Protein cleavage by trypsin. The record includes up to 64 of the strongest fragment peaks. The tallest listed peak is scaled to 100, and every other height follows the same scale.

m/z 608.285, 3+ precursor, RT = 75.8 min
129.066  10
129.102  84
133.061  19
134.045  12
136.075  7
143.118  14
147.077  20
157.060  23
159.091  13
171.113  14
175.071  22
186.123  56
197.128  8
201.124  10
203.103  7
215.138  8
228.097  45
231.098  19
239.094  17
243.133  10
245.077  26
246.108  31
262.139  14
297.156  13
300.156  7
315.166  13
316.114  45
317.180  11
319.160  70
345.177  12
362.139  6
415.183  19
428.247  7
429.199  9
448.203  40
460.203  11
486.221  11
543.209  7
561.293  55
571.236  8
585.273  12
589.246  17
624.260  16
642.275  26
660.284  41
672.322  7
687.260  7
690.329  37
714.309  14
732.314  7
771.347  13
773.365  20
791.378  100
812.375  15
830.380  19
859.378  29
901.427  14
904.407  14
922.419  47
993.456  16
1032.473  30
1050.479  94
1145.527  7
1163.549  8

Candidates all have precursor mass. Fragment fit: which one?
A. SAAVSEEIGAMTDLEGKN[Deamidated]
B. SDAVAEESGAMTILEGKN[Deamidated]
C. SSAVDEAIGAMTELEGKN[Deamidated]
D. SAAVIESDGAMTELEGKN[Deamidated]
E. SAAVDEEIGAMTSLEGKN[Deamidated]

Candidate C: SSAVDEAIGAMTELEGKN[Deamidated]. Totals of matched b and y ions: 5 for A, 6 for B, 19 for C, 14 for D and 6 for E.

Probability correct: 0.99
Assigned peaks:
791.378,y7
1050.479,y10
319.160,y3
186.123,int. GK
561.293,y5
922.419,y8
228.097,b3-H2O
316.114,int. DEA
660.284,b7
448.203,y4
690.329,y6
246.108,b3
1032.473,b11
245.077,int. DE
642.275,b7-H2O
157.060,b2-H2O
175.071,b2
773.365,b8
147.077,a2
231.098,int. TE
415.183,int. AVDE
589.246,b6
993.456,y9
812.375,b9-H2O
262.139,y2
143.118,int. AV-CO
904.407,y8-H2O
171.113,int. AV
901.427,b10
315.166,int. EGK
297.156,int. EGK-H2O
345.177,b4
134.045,y1
317.180,a4
460.203,b5
129.066,int. GA
243.133,int. EL
429.199,int. DEAI
215.138,int. EL-CO
571.236,b6-H2O
672.322,y6-H2O
203.103,int. TE-CO
428.247,int. LEGK
300.156,int. LEG
362.139,int. MTE